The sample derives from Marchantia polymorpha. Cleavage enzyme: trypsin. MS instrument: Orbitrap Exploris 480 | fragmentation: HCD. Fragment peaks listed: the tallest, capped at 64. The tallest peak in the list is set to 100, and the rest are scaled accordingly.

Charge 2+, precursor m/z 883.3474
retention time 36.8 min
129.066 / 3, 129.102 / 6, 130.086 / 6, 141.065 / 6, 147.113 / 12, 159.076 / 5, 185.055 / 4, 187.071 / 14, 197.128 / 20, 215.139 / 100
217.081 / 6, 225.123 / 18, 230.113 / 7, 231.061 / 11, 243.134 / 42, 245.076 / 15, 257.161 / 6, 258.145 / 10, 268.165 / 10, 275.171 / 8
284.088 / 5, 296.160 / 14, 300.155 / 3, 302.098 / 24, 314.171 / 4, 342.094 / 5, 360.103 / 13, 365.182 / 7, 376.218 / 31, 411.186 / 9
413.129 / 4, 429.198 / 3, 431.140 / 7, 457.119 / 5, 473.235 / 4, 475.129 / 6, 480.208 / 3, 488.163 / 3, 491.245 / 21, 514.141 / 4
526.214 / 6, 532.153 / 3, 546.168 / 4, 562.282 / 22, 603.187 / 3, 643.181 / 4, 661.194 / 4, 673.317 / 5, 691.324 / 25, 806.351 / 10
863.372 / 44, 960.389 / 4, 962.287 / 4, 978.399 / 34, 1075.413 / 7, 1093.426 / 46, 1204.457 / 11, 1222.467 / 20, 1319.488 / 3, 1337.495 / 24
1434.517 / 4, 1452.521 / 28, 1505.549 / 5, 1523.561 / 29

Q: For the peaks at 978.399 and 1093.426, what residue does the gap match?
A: The gap amounts to 115.027; the matching residue is aspartate (D) at residue mass 115.027.

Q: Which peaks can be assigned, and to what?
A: y1 147.113 | y2 275.171 | y3 376.218 | y4 491.245 | y5 562.282 | y6 691.324 | y7 806.351 | y8 863.372 | y9 978.399 | y10 1093.426 | y11 1222.467 | y12 1337.495 | y13 1452.521 | y14 1523.561 | b2 243.134 | b3 314.171 | b4 429.198 | y1-H2O 129.102 | y1-NH3 130.086 | y2-H2O 257.161 | y2-NH3 258.145 | y4-H2O 473.235 | y6-H2O 673.317 | y9-H2O 960.389 | y10-H2O 1075.413 | y11-H2O 1204.457 | y12-H2O 1319.488 | y13-H2O 1434.517 | y14-H2O 1505.549 | b2-H2O 225.123 | b3-H2O 296.160 | b4-H2O 411.186 | b5-H2O 526.214 | a2 215.139 | internal-AD-CO 159.076 | internal-AD 187.071 | internal-DT 217.081 | internal-TQ 230.113 | internal-DD 231.061 | internal-DE 245.076 | internal-LAD 300.155 | internal-ADD 302.098 | internal-DDE-H2O 342.094 | internal-DDE 360.103 | internal-ADDE 431.140 | internal-DDED 475.129

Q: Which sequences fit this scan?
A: ELADDEDDGDEADTQK
How sure: 99%

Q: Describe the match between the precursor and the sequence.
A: Theoretical m/z 883.3478; mass error -0.4 ppm.